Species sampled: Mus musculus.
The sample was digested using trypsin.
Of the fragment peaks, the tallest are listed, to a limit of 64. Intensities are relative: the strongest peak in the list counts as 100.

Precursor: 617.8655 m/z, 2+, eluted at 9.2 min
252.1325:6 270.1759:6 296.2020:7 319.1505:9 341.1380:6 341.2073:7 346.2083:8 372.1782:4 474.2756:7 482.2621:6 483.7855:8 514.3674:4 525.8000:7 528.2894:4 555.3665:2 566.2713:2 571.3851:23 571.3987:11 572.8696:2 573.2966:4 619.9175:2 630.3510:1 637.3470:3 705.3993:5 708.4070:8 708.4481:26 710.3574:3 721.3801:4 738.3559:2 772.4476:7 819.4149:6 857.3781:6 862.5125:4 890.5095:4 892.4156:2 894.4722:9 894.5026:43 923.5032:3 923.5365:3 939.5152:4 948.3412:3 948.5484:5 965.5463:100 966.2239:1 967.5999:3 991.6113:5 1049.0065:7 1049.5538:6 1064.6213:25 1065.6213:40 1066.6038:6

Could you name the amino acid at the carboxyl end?
It is arginine (R).

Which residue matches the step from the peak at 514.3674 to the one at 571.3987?
Here the gap is 57.0313, a match for glycine (G) with its residue mass of 57.0215.

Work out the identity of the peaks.
b2 (270.1759) | y6-NH3++ (346.2083) | b9++ (474.2756) | y4 (514.3674) | y5 (571.3987) | y6 (708.4481) | y8 (894.5026) | y9 (965.5463) | y10 (1064.6213)

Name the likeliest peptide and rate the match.
[Carbamidomethyl]-LVAGEHGLIIR
Confidence: very likely

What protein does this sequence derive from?
Nardilysin (Nrdc, Q8BHG1), residues 763 to 773.

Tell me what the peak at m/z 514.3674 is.
The peak at m/z 514.3674 is y4: the last 4 residues (LIIR), charge 1+.

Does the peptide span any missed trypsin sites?
No missed cleavages.

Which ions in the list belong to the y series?
y4, y5, y6, y8, y9 and y10.